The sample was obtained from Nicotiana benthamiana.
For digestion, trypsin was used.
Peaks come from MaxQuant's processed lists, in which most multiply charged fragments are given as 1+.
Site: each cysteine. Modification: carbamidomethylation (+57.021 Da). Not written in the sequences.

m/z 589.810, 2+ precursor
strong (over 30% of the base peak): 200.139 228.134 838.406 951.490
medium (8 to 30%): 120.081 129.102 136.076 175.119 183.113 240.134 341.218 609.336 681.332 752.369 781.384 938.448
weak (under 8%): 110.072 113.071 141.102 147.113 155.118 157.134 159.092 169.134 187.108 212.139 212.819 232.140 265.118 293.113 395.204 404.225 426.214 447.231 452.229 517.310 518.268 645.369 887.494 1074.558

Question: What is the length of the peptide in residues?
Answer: Residue count: 11.

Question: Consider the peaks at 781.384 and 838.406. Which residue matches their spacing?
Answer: Peak-to-peak difference 57.022; matches glycine (G), residue mass 57.021.

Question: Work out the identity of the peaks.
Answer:
175.119	y1
232.140	y2
395.204	y3
609.336	y5
781.384	y7
838.406	y8
951.490	y9
228.134	b2
341.218	b3
200.139	a2
136.076	imm. Y

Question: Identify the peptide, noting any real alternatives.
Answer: NLIGGDTLYGR
P(correct): 99%

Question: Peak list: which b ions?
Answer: b2 and b3.

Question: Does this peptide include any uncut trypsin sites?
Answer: The peptide contains none.

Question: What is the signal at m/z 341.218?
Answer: The peak at m/z 341.218 belongs to b3, i.e. the first 3 residues (NLI), charge 1+.

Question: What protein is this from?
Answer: Uncharacterized protein LOC104239125 (LOC104239125, A0A1U7XM47, Nicotiana sylvestris), residues 359 to 369; it is shared, with other genes numbering 1.